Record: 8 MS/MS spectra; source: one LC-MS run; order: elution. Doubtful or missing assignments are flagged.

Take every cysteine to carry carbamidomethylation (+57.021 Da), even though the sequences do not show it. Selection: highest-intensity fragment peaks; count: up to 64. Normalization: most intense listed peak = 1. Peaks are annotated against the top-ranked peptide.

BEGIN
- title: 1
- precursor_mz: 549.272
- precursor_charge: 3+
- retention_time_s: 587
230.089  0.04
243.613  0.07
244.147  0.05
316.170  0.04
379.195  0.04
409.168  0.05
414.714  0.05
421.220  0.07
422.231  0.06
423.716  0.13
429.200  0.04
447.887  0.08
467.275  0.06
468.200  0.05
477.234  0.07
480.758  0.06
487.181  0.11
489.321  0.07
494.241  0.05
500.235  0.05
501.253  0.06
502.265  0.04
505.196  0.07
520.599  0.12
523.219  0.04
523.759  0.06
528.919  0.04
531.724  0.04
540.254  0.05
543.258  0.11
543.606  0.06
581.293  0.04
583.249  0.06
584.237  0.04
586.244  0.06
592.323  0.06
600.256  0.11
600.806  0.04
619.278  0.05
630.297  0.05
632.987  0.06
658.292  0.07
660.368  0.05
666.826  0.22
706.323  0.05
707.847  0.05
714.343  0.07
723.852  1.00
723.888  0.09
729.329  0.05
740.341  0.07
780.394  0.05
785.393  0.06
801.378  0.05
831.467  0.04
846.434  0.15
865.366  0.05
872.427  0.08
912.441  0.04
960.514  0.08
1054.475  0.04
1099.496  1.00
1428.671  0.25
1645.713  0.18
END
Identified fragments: 414.714 (y(8)-18^2+), 423.716 (y(8)^2+), 543.606 (parent-17^3+), 660.368 (y(6)), 714.343 (y(13)-18^2+), 846.434 (y(8)), 1428.671 (y(13)-17)
Ranked matches: {"SINNEELGEGDNKVK": "60%"}

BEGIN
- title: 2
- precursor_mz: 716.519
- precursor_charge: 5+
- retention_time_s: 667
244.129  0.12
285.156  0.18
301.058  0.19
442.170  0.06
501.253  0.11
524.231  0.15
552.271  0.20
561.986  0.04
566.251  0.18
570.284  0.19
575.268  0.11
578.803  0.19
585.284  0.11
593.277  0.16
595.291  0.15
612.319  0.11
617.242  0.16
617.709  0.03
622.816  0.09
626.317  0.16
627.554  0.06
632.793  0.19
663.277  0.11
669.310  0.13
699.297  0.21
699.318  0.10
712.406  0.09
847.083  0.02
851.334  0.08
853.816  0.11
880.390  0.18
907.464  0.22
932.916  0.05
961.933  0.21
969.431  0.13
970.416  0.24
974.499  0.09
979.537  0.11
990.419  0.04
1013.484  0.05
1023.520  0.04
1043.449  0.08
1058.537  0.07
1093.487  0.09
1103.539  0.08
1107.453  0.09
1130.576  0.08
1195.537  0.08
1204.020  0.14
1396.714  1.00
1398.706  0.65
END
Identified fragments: none made
Ranked matches: not identified

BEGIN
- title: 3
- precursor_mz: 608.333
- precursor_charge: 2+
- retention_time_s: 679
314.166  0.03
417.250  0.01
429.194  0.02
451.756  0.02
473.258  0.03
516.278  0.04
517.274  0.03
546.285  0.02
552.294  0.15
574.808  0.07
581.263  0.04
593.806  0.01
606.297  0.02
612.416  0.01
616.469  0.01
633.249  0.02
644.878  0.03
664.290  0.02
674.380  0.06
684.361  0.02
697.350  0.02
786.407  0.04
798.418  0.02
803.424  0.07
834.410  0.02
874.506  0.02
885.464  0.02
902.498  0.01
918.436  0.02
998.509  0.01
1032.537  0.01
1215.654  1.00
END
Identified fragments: 314.166 (b(3)), 417.250 (y(3)), 451.756 (y(7)^2+), 516.278 (y(8)^2+), 546.285 (y(4)), 674.380 (y(5)), 786.407 (y(6)-17), 803.424 (y(6)), 885.464 (y(7)-17), 902.498 (y(7)), 1215.654 (parent)
Ranked matches: {"IAEVEKEIER": "95%"}
Formula: C52H90N14O19 | Monoisotopic mass: 1214.6507 Da | Bonds covered: 6 of 9

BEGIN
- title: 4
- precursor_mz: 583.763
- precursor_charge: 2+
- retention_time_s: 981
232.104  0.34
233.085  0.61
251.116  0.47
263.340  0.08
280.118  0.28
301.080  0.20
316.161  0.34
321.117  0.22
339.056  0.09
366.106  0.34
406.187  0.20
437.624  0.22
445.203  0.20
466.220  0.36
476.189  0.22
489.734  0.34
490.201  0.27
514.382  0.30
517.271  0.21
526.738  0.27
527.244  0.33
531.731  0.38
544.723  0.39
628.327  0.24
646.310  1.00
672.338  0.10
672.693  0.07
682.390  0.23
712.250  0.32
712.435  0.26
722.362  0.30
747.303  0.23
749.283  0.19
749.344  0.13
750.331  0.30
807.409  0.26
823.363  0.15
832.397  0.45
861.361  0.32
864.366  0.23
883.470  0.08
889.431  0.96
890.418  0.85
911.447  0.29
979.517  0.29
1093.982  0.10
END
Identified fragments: 445.203 (y(7)^2+), 517.271 (y(4)), 526.738 (y(8)^2+), 527.244 (y(8)^2+ 13C), 646.310 (y(5)), 832.397 (y(6)), 889.431 (y(7))
Ranked matches: {"NYGWEVNER": "75%"}

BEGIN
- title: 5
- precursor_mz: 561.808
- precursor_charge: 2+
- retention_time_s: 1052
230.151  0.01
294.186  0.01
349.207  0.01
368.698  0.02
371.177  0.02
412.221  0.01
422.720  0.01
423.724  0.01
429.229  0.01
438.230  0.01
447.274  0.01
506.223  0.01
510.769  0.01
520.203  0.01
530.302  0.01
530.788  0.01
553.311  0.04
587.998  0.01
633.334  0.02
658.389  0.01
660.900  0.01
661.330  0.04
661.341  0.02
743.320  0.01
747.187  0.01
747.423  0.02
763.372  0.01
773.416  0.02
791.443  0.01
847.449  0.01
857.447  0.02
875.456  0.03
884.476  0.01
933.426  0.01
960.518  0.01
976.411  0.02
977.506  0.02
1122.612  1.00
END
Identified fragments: 230.151 (y(2)-18), 349.207 (y(3)), 429.229 (b(7)-18^2+), 438.230 (b(7)^2+), 633.334 (a(5)), 661.330 (b(5)), 857.447 (b(7)-18), 875.456 (b(7)), 1122.612 (parent)
Ranked matches: {"REDLFITTK": "45%"}

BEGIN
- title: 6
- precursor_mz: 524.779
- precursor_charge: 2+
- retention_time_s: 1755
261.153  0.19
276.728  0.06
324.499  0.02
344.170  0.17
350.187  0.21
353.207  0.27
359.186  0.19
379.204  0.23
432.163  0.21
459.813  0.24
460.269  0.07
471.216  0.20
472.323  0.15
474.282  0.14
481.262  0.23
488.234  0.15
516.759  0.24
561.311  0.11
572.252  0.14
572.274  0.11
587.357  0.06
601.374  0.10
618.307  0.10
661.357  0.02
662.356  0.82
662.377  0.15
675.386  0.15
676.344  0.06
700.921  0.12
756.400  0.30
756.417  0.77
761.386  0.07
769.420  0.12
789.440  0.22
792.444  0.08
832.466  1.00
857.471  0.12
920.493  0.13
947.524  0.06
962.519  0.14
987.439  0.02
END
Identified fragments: 344.170 (y(2)-17), 474.282 (y(3)), 481.262 (y(8)^2+), 488.234 (b(5)), 561.311 (y(4)), 662.356 (y(5)), 832.466 (y(7))
Ranked matches: {"SEGITSLWR": "80%"}

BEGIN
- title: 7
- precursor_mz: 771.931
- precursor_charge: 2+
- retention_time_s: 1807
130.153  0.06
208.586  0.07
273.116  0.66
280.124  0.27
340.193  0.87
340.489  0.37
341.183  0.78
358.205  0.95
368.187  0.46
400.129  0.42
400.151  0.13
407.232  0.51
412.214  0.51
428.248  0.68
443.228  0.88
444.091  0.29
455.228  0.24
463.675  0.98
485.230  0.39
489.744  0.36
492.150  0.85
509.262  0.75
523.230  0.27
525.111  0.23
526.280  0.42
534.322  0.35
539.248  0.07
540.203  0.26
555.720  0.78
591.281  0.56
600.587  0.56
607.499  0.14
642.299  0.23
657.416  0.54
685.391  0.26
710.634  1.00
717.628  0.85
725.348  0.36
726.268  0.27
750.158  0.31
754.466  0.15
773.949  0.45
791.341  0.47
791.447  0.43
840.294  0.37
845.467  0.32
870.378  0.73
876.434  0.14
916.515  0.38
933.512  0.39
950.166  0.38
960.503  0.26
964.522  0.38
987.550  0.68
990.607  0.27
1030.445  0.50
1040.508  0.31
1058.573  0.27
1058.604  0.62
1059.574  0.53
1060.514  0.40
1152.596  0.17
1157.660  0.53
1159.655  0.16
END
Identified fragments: 273.116 (b(4)), 368.187 (b(5)-18), 428.248 (y(4)-17), 845.467 (y(8)), 916.515 (y(9)), 987.550 (y(10)), 1058.573 (y(11)), 1157.660 (y(12))
Ranked matches: {"GGTGIVAAATGIEGQIK": "80%"}

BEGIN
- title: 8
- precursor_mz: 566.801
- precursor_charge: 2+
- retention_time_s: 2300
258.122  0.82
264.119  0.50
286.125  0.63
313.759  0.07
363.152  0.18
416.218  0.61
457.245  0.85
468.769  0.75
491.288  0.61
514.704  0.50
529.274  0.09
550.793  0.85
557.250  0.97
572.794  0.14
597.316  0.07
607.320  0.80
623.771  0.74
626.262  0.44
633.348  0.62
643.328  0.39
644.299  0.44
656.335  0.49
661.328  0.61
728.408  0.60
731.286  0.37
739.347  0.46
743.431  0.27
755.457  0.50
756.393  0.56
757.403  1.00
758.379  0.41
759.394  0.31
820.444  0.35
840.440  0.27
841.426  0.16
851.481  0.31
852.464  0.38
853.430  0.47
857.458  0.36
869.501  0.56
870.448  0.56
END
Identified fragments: none made
Ranked matches: not identified

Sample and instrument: The sample was taken from Nicotiana benthamiana. The study searches for host protein partners of the beet necrotic yellow vein virus silencing suppressor p14 in Nicotiana benthamiana leaves. Partners were captured by anti-Flag immunoprecipitation of transiently expressed Flag-p14 (against untagged p14) and by TurboID proximity labelling of TurboID-EYFP-p14 (against TurboID-EYFP), three biological replicates per construct, followed by LC-MS/MS. Sample details: material: leaf; treatment: TurboID-EYFP-p14 (bait); extract: streptavidin enrichment of biotinylated proteins; dose: 200 µM biotin; time: 40 h post-infiltration plus 6 h biotin; method: timsTOF Pro 2, DDA. Proteolysis was carried out with trypsin.